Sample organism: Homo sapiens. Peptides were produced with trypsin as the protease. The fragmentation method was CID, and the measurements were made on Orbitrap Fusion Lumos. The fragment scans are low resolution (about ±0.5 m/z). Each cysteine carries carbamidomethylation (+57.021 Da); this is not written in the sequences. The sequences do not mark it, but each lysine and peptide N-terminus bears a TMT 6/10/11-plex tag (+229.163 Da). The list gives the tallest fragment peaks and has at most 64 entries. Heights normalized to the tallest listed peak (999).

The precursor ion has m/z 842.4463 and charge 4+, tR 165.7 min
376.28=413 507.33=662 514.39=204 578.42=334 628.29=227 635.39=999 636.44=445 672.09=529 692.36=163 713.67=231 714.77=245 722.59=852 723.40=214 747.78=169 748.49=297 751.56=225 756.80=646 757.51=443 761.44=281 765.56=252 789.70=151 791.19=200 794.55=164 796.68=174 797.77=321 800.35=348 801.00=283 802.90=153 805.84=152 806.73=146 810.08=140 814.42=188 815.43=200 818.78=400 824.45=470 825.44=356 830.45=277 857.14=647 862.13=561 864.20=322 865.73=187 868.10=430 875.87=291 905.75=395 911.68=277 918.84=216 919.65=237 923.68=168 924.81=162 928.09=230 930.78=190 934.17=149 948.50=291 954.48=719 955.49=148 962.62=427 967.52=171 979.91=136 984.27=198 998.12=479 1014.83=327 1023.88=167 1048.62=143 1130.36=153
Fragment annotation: 376.28 is y1, 507.33 is y2, 578.42 is y3, 635.39 is y4, 748.49 is y5, 962.62 is y7, 761.44 is y12^2+, 818.78 is y13^2+, 1048.62 is y18^2+, 751.56 is b5, 923.68 is b15^2+, 1023.88 is b17^2+, 857.14 is b14-H2O^2+, 636.44 is y4 iso1
Putative peptide: DPPVILYDEATSSLDSITEETILGAMK [99%]
Modified residues: only the fixed ones; Monoisotopic mass: 3365.7570 Da; Error: -0.3 ppm; Protein match: Iron-sulfur clusters transporter ABCB7, mitochondrial (ABCB7, O75027); Position in protein: 626-652; Neutral mass: 3365.756 Da